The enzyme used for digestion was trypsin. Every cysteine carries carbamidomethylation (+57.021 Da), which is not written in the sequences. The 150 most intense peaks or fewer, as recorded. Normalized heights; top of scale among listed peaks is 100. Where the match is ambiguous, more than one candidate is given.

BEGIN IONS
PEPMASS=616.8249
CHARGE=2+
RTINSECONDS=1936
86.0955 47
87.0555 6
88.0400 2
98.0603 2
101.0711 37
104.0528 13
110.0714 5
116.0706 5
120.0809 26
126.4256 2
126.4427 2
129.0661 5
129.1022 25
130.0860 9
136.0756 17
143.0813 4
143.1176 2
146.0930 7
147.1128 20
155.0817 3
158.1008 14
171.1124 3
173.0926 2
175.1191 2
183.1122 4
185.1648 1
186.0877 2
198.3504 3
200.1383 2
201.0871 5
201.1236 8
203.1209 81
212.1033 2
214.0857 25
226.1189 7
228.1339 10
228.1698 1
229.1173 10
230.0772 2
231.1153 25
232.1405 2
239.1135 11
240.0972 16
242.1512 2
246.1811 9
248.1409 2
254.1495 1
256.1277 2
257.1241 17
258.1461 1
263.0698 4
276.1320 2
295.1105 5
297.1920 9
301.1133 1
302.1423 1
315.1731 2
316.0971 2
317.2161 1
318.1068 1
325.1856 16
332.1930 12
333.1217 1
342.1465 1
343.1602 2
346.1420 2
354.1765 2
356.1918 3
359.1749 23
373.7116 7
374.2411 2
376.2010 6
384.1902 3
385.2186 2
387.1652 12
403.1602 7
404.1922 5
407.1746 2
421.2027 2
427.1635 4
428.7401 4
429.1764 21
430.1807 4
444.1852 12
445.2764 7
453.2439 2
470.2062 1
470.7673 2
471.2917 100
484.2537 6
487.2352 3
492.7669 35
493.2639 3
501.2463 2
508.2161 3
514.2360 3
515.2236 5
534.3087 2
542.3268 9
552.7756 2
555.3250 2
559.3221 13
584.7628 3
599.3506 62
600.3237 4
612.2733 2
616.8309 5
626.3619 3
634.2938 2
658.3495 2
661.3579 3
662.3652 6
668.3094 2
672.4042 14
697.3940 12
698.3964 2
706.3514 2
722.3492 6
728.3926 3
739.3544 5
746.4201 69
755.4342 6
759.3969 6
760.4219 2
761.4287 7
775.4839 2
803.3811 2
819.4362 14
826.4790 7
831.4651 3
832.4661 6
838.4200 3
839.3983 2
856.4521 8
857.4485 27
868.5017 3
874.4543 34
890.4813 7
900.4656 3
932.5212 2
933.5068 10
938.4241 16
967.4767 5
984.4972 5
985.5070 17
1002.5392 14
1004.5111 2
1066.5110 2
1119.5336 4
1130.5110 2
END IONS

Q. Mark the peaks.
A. 471.29: y5, 203.12: a2, 746.42: y8, 599.35: y7, 101.07: immonium Q, 857.45: y9-NH3, 120.08: immonium F, 129.10: y1-H2O, 231.12: b2, 359.17: b3, 147.11: y1, 985.51: y10-NH3, 257.12: int. QQ, 325.19: int. PGAV, 1002.54: y10, 104.05: immonium M, 228.13: int. VQ, 130.09: y1-NH3, 246.18: y2, 542.33: y6, 226.12: int. GAP, 373.71: y8 2+, 129.07: int. GA, 404.19: int. QQF, 356.19: int. VQQ, 171.11: int. AV, 155.08: int. PG, 487.24: b4, 143.12: int. AV-CO, 276.13: int. QF, 248.14: int. QF-CO, 374.24: y4, 200.14: int. VQ-CO, 470.21: b4-NH3, 342.15: b3-NH3, 317.22: y3, 228.17: y2-H2O

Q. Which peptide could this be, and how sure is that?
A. MVQQFGAPGAVK
Probability correct: 0.99
Alternative assignments: none in contention

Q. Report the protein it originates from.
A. Coatomer subunit gamma (SMACR_05435, A0A8S8ZPL8), residues 231 to 242.

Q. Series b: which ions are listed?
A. b2, b3 and b4.

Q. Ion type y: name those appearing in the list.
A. y1, y2, y3, y4, y5, y6, y7, y8 and y10.

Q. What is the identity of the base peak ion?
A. You are looking at y5 at m/z 471.2917, which corresponds to the last 5 residues (PGAVK), charge 1+.